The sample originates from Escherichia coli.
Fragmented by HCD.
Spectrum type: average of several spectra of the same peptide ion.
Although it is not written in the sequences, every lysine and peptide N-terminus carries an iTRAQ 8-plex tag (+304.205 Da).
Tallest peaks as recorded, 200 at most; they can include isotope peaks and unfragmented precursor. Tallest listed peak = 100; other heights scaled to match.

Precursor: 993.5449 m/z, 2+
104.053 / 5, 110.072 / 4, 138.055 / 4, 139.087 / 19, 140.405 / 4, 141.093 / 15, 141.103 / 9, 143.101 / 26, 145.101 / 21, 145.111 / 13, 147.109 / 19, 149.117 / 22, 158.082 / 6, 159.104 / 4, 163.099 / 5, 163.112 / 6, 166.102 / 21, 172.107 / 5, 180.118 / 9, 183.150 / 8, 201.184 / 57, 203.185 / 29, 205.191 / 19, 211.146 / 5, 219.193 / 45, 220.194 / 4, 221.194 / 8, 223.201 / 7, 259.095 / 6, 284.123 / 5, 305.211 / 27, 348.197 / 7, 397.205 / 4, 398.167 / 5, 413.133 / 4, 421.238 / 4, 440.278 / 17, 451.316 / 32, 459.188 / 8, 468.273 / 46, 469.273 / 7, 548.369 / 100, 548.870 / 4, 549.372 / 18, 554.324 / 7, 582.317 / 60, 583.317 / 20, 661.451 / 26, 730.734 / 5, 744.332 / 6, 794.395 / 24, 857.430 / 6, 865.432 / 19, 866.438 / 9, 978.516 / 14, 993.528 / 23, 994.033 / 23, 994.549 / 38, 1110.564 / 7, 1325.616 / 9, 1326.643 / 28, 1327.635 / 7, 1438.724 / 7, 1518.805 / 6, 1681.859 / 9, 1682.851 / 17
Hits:
1. YNPDALMTDLPK (0.99)
Theoretical neutral mass: 1985.0753 Da | Explained intensity: 52% | Bonds covered: 8 of 11 | From protein: ATP-dependent RNA helicase RhlB (rhlB, P0A8J8) | Residues: 384-395
Marked peaks: 548.369 = y2 | 582.317 = b2 | 468.273 = b1 | 994.549 = precursor++ 13C2 | 451.316 = y1 | 305.211 = whole tag | 661.451 = y3 | 794.395 = b4 | 994.033 = precursor++ 13C | 993.528 = precursor++ | 583.317 = b2 13C | 865.432 = b5 | 549.372 = y2 13C | 440.278 = a1 | 978.516 = b6 | 866.438 = b5 13C | 183.150 = internal LP-CO | 1438.724 = b10 | 554.324 = a2 | 469.273 = b1 13C | 1518.805 = y11 | 211.146 = internal LP | 104.053 = Imm-M | 398.167 = internal NPDA | 284.123 = internal PDA | 397.205 = internal PDAL